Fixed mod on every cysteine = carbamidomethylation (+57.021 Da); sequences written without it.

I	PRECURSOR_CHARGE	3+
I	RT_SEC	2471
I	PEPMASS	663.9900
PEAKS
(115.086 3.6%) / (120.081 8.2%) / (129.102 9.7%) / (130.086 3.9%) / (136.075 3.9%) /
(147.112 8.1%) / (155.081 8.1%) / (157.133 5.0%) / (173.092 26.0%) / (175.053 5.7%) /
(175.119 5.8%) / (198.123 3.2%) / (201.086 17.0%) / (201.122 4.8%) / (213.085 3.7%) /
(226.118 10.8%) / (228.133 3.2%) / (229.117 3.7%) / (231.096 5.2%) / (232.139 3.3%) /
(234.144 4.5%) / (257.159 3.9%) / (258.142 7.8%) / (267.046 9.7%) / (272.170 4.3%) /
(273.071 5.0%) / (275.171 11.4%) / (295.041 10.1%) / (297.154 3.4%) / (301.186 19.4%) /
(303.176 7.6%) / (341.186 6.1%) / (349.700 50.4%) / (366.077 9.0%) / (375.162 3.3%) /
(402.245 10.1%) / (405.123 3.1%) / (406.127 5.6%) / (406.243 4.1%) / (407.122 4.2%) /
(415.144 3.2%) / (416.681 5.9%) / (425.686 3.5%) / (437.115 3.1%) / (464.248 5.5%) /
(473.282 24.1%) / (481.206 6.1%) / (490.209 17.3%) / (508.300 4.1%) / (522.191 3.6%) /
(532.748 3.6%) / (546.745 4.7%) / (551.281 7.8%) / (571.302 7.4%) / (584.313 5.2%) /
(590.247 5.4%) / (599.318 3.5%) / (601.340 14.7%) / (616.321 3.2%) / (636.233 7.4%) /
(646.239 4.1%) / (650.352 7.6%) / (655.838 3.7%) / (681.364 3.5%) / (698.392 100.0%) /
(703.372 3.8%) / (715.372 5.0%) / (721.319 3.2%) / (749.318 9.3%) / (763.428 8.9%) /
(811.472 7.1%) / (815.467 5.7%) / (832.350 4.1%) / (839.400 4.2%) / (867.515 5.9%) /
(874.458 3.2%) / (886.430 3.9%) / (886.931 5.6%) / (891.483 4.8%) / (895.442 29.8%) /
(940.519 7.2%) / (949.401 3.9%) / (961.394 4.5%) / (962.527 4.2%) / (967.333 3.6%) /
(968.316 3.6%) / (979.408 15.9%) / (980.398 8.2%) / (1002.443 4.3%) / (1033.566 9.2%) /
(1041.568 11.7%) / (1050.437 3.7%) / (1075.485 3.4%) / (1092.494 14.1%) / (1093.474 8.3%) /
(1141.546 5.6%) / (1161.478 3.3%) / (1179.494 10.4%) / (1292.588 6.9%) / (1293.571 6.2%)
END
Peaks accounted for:
- 175.12: y1
- 232.14: y2
- 303.18: y3
- 402.25: y4
- 473.28: y5
- 601.34: y6
- 698.39: y7
- 349.70: y7^2
- 811.47: y8
- 406.24: y8^2
- 940.52: y9
- 1041.57: y10
- 703.37: y13^2
- 895.44: y17^2
- 201.09: b2
- 949.40: b9
- 1050.44: b10
- 1179.49: b11
- 590.25: b11^2
- 584.31: y6-NH3
- 681.36: y7-NH3
- 341.19: y7-NH3^2
- 886.43: y17-H2O^2
- 886.93: y17-NH3^2
- 1161.48: b11-H2O
- 173.09: a2
- 198.12: internal PQ-CO
- 213.09: internal PD
- 226.12: internal PQ
- 228.13: internal NI
- 231.10: internal TE
- 297.15: internal PQA
- 522.19: internal PDGDH
- 636.23: internal PDGDHN
Putative IDs:
1) AEPDGDHNITELPQAVAGR [0.99]
Modifications: none
Calculated monoisotopic mass: 1988.9552 Da
Matched intensity: 50%
Backbone bonds with an ion: 12 of 18
Organism: Homo sapiens
Neutral mass: 1988.948 Da
Order not shown by the fragments: A1-E2, P3-D6, H7-I9

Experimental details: The sample derives from Homo sapiens. Fragmentation by HCD.